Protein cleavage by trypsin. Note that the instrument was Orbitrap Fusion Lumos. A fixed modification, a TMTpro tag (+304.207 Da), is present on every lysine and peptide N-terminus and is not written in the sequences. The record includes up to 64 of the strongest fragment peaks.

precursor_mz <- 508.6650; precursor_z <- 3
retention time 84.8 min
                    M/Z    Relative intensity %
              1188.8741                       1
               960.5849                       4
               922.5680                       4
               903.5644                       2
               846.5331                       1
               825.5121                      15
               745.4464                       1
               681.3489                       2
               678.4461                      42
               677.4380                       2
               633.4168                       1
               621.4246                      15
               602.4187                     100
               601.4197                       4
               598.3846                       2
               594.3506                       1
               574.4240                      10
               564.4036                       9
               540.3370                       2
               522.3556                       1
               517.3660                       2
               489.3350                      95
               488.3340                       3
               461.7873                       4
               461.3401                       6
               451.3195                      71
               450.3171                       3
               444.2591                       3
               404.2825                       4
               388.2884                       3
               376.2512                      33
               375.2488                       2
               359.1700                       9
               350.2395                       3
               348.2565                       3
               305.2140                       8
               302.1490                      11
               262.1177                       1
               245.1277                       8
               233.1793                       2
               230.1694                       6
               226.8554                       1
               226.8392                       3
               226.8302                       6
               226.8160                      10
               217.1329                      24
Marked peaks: 217.1329 is int PF-CO | 245.1277 is int PF | 262.1177 is int FGG | 302.1490 is int PFG | 305.2140 is whole tag | 348.2565 is a1 | 359.1700 is int PFGG | 376.2512 is b1 | 451.3195 is y1 | 461.3401 is a2 | 461.7873 is y6^2 | 489.3350 is b2 | 564.4036 is y2 | 574.4240 is a3 | 602.4187 is b3 | 621.4246 is y3 | 678.4461 is y4 | 825.5121 is y5 | 846.5331 is b5 | 903.5644 is b6 | 922.5680 is y6 | 960.5849 is b7
Possible identities:
- ALIPFGGIK (weak)
- AIIPFGGIK (weak)
The I/L forms fit the peaks equally well.
Measured neutral mass: 1522.973 Da